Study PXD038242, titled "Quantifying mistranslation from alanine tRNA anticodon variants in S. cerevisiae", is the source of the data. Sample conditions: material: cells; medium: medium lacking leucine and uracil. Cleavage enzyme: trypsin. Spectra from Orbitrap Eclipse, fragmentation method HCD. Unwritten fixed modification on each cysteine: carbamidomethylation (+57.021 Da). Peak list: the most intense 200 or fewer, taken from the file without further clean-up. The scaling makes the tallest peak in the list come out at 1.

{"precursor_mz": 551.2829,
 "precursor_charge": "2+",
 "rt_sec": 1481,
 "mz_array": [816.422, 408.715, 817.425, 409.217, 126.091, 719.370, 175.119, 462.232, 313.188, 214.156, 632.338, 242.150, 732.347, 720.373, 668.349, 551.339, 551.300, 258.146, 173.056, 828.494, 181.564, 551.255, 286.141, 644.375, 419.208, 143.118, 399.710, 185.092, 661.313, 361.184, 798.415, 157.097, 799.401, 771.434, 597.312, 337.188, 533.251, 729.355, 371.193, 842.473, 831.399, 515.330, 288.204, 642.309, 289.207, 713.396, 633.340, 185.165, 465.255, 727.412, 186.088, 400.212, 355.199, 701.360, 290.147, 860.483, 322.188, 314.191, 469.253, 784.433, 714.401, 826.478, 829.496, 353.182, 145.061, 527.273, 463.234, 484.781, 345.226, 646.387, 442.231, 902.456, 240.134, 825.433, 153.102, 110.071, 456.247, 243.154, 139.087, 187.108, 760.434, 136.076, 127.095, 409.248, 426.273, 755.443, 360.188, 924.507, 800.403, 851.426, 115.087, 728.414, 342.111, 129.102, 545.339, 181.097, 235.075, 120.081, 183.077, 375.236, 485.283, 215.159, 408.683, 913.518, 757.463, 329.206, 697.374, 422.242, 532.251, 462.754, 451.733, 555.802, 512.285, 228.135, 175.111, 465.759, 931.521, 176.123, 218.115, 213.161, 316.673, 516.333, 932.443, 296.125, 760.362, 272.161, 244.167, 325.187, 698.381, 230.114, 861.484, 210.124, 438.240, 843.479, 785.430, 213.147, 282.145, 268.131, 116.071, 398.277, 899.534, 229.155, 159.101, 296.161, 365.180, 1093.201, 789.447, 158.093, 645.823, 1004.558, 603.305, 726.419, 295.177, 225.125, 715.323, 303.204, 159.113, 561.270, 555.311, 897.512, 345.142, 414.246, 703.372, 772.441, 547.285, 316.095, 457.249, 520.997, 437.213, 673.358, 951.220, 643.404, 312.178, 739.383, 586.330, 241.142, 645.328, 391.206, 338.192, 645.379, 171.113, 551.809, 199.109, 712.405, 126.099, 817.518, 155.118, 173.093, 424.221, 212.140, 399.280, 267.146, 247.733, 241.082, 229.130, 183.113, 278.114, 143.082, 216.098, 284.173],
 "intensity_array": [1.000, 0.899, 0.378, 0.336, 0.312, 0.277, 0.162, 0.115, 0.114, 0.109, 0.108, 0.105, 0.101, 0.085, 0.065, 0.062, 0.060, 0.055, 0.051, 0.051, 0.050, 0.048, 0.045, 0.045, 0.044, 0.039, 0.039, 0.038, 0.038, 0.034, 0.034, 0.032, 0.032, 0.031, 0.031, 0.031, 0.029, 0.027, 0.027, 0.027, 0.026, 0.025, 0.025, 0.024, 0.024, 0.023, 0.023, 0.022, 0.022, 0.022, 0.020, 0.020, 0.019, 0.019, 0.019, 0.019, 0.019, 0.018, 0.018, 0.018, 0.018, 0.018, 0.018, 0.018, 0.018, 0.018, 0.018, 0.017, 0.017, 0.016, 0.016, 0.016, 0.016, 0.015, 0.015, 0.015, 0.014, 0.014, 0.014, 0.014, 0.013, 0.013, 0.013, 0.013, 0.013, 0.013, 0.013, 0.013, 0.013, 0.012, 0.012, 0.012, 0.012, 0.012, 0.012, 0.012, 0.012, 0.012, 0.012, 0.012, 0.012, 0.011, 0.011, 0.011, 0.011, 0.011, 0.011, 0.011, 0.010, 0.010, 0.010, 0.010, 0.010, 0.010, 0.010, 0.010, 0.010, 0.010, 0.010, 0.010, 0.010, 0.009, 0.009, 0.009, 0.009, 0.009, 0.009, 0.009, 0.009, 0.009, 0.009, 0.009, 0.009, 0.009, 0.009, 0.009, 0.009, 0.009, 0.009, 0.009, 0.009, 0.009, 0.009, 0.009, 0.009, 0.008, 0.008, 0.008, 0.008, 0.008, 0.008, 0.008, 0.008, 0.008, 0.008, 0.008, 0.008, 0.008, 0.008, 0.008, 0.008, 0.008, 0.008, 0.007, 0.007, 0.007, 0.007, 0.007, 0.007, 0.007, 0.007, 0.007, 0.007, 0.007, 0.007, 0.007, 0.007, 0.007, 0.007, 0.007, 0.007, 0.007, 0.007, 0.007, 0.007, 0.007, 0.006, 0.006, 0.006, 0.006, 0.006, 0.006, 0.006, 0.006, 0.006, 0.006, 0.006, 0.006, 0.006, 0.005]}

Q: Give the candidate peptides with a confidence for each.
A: DGLPSK[Acetyl]TADR
Probability correct: 99%

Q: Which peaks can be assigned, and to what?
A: Imm-K(ac)-NH3 at 126.091, Imm-K(ac)-NH3 iso1 at 127.095, Imm-K(ac) at 143.118, a2 at 145.061, int(PS-CO) at 157.097, y1-NH3 at 158.093, int(GL) at 171.113, b2 at 173.056, int(TA) at 173.093, y1 at 175.119, y1 iso1 at 176.123, int(PS) at 185.092, int(K[Acetyl]T-CO) at 244.167, a3 at 258.146, b3-H2O at 268.131, int(K[Acetyl]T) at 272.161, b3 at 286.141, y2 at 290.147, y5^2+ at 316.673, int(PSK[Acetyl]-H2O) at 337.188, int(PSK[Acetyl]-H2O) iso1 at 338.192, int(PSK[Acetyl]) at 355.199, y6^2+ at 360.188, y3 at 361.184, b4-H2O at 365.180, b7^2+ at 371.193, y7-H2O^2+ at 399.710, y7-H2O^2+ iso1 at 400.212, y7^2+ at 408.715, y7^2+ iso1 at 409.217, int(PSK[Acetyl]T) at 456.247, int(PSK[Acetyl]T) iso1 at 457.249, y4 at 462.232, y4 iso1 at 463.234, y8^2+ at 465.255, y8^2+ iso1 at 465.759, y5 at 632.338, y5 iso1 at 633.340, int(PSK[Acetyl]TAD) at 642.309, y6-H2O at 701.360, y6 at 719.370, y6 iso1 at 720.373, y7-H2O at 798.415, y7-NH3 at 799.401, y7-NH3 iso1 at 800.403, y7 at 816.422, y7 iso1 at 817.425

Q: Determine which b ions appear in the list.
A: b2, b3 and b7.

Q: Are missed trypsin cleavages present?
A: No site was missed.

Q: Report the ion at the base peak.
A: The ion observed at m/z 816.422 is y7. It represents the last 7 residues (PSKTADR), charge 1+.

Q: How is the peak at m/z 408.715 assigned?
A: Peak at m/z 408.715, assigned y7^2+: the last 7 residues (PSKTADR), charge 2+.